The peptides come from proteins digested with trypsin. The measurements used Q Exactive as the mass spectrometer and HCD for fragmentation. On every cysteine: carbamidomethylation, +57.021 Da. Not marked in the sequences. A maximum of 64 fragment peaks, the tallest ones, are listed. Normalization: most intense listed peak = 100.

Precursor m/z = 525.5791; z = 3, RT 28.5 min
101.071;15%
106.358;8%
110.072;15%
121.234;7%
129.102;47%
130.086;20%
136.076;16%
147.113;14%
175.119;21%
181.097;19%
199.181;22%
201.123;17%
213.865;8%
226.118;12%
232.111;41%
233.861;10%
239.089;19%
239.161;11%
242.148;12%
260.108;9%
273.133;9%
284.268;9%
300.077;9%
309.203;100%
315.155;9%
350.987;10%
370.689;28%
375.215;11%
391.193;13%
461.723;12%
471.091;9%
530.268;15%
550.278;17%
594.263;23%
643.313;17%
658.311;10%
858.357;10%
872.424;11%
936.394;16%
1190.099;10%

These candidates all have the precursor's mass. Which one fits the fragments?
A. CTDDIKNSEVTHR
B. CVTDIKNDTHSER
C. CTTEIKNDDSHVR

Best fit: B
Matched fragment ions of the b and y series: 1 for A, 7 for B and 1 for C.

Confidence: firm, 99%
Peak assignments: y1 = 175.119, y3 = 391.193, y5++ = 315.155, y7 = 858.357, y9++ = 550.278, y11++ = 658.311, b2 = 260.108, a2 = 232.111, imm(H) = 110.072